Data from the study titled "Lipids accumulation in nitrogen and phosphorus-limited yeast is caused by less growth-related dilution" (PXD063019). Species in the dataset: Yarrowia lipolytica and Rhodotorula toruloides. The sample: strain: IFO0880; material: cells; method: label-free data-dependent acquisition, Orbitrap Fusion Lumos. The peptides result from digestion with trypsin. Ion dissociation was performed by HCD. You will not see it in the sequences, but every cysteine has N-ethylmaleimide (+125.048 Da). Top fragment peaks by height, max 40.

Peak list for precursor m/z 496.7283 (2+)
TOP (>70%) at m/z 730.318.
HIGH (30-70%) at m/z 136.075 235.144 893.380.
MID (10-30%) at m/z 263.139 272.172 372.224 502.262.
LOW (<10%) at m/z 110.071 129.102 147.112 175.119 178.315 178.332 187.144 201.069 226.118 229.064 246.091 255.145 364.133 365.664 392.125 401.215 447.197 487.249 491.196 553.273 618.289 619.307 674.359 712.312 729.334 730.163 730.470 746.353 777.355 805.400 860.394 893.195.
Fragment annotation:
* 175.119 = y1
* 272.172 = y2
* 401.215 = y3
* 502.262 = y4
* 730.318 = y5
* 365.664 = y5++
* 893.380 = y6
* 447.197 = y6++
* 263.139 = b2
* 491.196 = b3
* 255.145 = y2-NH3
* 712.312 = y5-H2O
* 235.144 = a2
* 364.133 = internal YC-CO
* 392.125 = internal YC
* 136.075 = imm(Y)
Likeliest peptide: VYCTEPR
Conf.: 0.99
PTMs: only the fixed ones | Formula: C43H65N11O14S | Precursor mass error: -1.3 ppm | Cleavages seen: 6 of 6 | Measured neutral mass: 991.442 Da | Order not shown by the fragments: none